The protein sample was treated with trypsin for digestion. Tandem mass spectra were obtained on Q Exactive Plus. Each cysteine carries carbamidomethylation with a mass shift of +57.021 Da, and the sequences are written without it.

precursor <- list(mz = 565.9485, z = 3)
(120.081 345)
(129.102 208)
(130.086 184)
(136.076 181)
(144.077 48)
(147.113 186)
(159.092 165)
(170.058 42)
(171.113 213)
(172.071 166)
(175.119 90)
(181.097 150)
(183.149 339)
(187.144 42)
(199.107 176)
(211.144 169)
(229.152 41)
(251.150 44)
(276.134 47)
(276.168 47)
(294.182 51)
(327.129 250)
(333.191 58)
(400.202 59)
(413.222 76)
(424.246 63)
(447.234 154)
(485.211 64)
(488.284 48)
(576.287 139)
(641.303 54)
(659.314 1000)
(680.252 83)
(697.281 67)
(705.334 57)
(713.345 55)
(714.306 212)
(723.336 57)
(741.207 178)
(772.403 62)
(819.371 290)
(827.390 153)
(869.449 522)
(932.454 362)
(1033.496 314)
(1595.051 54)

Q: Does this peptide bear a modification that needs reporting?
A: Nope.

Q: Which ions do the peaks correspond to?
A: 659.314 y5 | 869.449 y7 | 183.149 int LP-CO | 327.129 int PDN | 714.306 b7 | 129.102 y1-H2O | 147.113 y1 | 130.086 y1-NH3 | 211.144 int LP | 172.071 b2 | 159.092 immonium W | 447.234 y3 | 827.390 b8 | 697.281 b7-NH3 | 772.403 y6 | 333.191 y2 | 641.303 y5-H2O | 144.077 a2 | 251.150 int HL

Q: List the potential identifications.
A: NGGPNHHLPLPDNWK
Estimated confidence: high, 99%